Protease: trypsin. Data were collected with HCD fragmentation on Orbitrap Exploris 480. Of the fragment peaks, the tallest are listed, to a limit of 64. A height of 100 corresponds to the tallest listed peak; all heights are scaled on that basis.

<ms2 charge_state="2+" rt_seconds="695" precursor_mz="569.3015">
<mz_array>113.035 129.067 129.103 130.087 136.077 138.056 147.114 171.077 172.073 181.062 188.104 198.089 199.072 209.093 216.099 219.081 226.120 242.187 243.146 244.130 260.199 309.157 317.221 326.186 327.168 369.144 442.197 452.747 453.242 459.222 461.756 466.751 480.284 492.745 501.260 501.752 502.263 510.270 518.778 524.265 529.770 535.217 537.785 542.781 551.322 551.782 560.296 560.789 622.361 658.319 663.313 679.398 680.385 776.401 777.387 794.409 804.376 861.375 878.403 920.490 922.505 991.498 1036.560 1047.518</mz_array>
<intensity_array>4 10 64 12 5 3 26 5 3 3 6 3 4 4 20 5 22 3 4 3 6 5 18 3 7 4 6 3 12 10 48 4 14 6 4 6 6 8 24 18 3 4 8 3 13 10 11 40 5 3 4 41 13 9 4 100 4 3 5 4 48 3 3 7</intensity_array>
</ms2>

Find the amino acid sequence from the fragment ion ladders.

The neutral mass of the precursor (m/z 569.3015, 2+) is 1136.588 Da.

The y ladder begins at 19.018 (water plus a proton) and is read from the C-terminus:
y1 147.114: +128.096 = K
y2 260.199: +113.085 = L/I
y3 317.221: +57.022 = G
y4 480.284: +163.063 = Y
y5 551.322: +71.038 = A
y6 622.361: +71.039 = A
y8 794.409: +172.048 = possibly D + G
y9 922.505: +128.096 = K
Step from the last y ion to MH+: 215.09 = possibly N + T, or Q + S

The b series goes from the N-terminus, and its starting value is a proton (1.007):
b2 216.099: +215.092 = possibly N + T, or Q + S
b4 459.222: +243.123 = possibly D + K, or R + S
b? 658.319: +199.097 = possibly A + Q
b? 878.403: +220.084 = possibly G + Y
b? 991.498: +113.095 = L/I
Interval from the last b ion to the full peptide (MH+ less H2O): 128.09 = K

Given the precursor mass, the b ion at 459.222 and the y ion at 794.409 break bonds that are 115.03 apart: D
Given the precursor mass, the b ion at 459.222 and the y ion at 622.361 break bonds that are 57.02 apart: G

Sequence with mass gaps: <gap 215.092>KDGAAYGLK. Each L may be isoleucine.

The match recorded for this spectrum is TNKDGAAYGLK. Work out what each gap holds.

Gap 215.092 -> TN (215.091)
Whole peptide: calculated 1136.583 Da, measured 1136.588.

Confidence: 0.99
Matched peaks:
| m/z | ion |
|---|---|
| 147.114 | y1 |
| 260.199 | y2 |
| 317.221 | y3 |
| 480.284 | y4 |
| 551.322 | y5 |
| 622.361 | y6 |
| 794.409 | y8 |
| 922.505 | y9 |
| 461.756 | y9++ |
| 518.778 | y10++ |
| 216.099 | b2 |
| 459.222 | b4 |
| 658.319 | b7 |
| 878.403 | b9 |
| 991.498 | b10 |
| 129.103 | y1-H2O |
| 130.087 | y1-NH3 |
| 242.187 | y2-H2O |
| 776.401 | y8-H2O |
| 777.387 | y8-NH3 |
| 452.747 | y9-H2O++ |
| 453.242 | y9-NH3++ |
| 510.270 | y10-NH3++ |
| 198.089 | b2-H2O |
| 199.072 | b2-NH3 |
| 326.186 | b3-H2O |
| 327.168 | b3-NH3 |
| 442.197 | b4-NH3 |
| 861.375 | b9-NH3 |
| 188.104 | a2 |
| 560.296 | p-H2O++ |
| 560.789 | p-NH3++ |
| 129.067 | int. GA |
| 243.146 | int. NK |
| 244.130 | int. KD |
| 136.077 | imm(Y) |